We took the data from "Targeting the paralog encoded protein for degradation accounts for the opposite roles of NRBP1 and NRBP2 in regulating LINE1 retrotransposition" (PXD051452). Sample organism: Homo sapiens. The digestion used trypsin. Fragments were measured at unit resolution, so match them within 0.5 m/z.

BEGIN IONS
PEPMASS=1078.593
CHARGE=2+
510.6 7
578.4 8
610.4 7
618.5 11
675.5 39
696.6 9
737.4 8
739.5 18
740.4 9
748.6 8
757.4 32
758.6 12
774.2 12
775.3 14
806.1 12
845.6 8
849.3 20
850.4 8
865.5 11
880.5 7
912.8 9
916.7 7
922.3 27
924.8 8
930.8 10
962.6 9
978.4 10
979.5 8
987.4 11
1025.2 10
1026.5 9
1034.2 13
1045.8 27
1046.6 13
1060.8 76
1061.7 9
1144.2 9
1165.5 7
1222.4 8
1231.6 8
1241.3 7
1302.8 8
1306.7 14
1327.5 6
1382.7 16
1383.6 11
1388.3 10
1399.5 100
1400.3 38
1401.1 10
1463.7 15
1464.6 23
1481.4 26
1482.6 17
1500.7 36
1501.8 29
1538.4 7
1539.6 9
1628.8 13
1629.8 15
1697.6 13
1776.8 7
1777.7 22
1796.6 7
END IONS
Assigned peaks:
ion	m/z
y6	618.5
y7	675.5
b7-H2O	739.5
b7	757.4
b7 M+1	758.6
y8	774.2
y9	845.6
y18++	865.5
y10	916.7
y19++	922.3
y11	1045.8
y11 M+1	1046.6
y13	1231.6
y14	1302.8
b14	1382.7
b14 M+1	1383.6
y15	1399.5
b15-H2O	1463.7
y16	1500.7
y16 M+1	1501.8
y17	1628.8
y17 M+1	1629.8
Proposed sequence: AVE(me)LTQTPASVEAAVGGTVTIK - 85%; alternatively other - 15%
Modified residues: methylation on E3
Theoretical neutral mass: 2155.1736 Da
Share of listed intensity explained: 46%
Bond coverage: 13 of 21
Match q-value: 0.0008
Residues the ladder does not order: A1-E3, S10-V11, G17-K22